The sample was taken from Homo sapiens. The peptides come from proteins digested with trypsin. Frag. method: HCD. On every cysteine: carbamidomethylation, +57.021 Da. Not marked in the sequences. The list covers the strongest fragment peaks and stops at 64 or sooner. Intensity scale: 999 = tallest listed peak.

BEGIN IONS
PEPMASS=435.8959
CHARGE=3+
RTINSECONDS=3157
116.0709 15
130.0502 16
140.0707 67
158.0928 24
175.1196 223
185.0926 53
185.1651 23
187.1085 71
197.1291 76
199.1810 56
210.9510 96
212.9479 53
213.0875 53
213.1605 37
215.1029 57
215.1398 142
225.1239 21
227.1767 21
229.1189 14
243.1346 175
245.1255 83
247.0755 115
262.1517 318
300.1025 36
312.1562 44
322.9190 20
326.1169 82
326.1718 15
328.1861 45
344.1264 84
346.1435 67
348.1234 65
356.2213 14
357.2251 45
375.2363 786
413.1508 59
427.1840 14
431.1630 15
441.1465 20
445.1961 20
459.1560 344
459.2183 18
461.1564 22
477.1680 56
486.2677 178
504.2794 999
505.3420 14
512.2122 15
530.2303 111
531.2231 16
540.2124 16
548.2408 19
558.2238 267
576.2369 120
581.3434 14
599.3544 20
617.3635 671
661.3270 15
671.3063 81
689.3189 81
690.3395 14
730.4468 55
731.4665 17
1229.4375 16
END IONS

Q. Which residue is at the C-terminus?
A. R, arginine.

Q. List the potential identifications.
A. ETMDVLLEISR
How sure: very strong

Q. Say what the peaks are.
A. 158.0928 y(1)-NH3; 175.1196 y(1); 185.1651 int(VL-CO); 187.1085 int(DV-CO); 199.1810 int(LL-CO); 213.0875 b(2)-H2O; 213.1605 int(VL); 215.1029 int(DV); 215.1398 int(LE-CO); 225.1239 int(LE-H2O); 227.1767 int(LL); 243.1346 int(LE); 245.1255 y(2)-NH3; 247.0755 int(MD); 262.1517 y(2); 328.1861 int(DVL); 344.1264 b(3)-H2O; 346.1435 int(MDV); 348.1234 int(TMD); 356.2213 int(LLE); 357.2251 y(3)-H2O; 375.2363 y(3); 459.1560 b(4)-H2O; 477.1680 b(4); 486.2677 y(4)-H2O; 504.2794 y(4); 548.2408 a(5); 558.2238 b(5)-H2O; 576.2369 b(5); 599.3544 y(5)-H2O; 617.3635 y(5); 661.3270 a(6); 671.3063 b(6)-H2O; 689.3189 b(6); 730.4468 y(6)

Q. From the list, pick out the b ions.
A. b4, b5 and b6.

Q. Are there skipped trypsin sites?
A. None present.

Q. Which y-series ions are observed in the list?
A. y1, y2, y3, y4, y5 and y6.